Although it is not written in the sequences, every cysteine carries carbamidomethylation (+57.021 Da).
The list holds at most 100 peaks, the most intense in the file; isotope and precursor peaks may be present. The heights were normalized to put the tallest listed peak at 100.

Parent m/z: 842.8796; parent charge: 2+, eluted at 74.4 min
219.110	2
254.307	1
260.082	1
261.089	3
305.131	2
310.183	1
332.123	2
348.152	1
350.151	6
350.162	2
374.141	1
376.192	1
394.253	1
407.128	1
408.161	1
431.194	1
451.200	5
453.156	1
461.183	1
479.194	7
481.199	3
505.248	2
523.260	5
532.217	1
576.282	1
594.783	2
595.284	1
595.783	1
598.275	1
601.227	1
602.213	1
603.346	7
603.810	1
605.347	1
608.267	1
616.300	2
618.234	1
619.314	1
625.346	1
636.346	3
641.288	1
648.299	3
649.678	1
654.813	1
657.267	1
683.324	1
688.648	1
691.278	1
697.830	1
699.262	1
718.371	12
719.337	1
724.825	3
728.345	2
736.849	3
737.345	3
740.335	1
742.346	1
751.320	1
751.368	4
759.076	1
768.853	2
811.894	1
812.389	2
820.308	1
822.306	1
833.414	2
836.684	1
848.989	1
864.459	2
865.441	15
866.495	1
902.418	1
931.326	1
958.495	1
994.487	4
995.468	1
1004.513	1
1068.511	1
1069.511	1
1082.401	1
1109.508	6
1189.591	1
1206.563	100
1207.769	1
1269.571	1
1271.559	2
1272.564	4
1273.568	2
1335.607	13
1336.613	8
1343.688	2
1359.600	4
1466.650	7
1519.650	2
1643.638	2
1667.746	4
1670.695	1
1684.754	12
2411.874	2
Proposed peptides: {"FAMEPDEFDSEVLR": "99%"}
Formula: C74H109N17O26S; Calculated monoisotopic mass: 1683.7450 Da; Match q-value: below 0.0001; Observed mass: 1683.745 Da
Ion assignments: b(2) at 219.110, int ME at 261.089, b(3) at 350.151, a(4) at 451.200, b(4)-H2O at 461.183, b(4) at 479.194, y(10)-H2O++ at 594.783, y(10)-H2O++ isotope at 595.284, y(10)-H2O++ 2nd isotope at 595.783, y(5) at 603.346, b(6) at 691.278, y(6) at 718.371, y(12)-H2O++ at 724.825, b(7) at 820.308, y(7) at 865.441, y(8) at 994.487, b(9) at 1082.401, y(9) at 1109.508, y(10) at 1206.563, y(11) at 1335.607, y(11) isotope at 1336.613, y(12) at 1466.650, y(13)-H2O at 1519.650, precursor at 1684.754

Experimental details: Protein digestion was performed with trypsin. The mass spectrometer used for acquisition was timsTOF Pro.